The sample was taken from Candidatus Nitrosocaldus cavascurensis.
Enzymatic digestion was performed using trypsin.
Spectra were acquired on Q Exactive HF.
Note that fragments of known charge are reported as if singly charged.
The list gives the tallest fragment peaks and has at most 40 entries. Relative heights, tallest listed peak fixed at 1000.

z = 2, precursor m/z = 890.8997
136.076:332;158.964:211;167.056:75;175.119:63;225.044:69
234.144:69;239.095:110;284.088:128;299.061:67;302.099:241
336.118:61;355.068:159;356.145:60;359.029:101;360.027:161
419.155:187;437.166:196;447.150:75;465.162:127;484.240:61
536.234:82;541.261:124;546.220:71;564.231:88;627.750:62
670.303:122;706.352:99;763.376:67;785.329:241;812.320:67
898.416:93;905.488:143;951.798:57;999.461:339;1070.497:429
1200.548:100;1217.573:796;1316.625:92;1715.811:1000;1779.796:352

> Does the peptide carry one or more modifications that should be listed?
None to report.

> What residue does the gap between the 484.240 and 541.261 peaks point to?
The gap equals 57.021 and corresponds to glycine (G), which has a residue mass of 57.021.

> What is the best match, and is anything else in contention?
EGDYVFATIDEGSYSK
Posterior probability: 0.99

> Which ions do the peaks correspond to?
y11 at 1217.573, y10 at 1070.497, y9 at 999.461, Y immonium at 136.076, b3 at 302.099, y7 at 785.329, a4 at 437.166, b3-H2O at 284.088, b4 at 465.162, y5 at 541.261, y6 at 670.303, y11-NH3 at 1200.548, y8 at 898.416, y12 at 1316.625, b5 at 564.231, a5 at 536.234, b4-H2O at 447.150, b5-H2O at 546.220, y2 at 234.144, y4 at 484.240, internal GDY at 336.118

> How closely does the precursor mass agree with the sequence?
The theoretical value, m/z 890.8992, yields a relative error of +0.5 ppm.

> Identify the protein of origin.
Uncharacterized protein (NCAV_1538, A0A2K5AST3), residues 11 to 26.

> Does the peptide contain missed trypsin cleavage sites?
None.

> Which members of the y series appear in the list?
y2, y4, y5, y6, y7, y8, y9, y10, y11 and y12.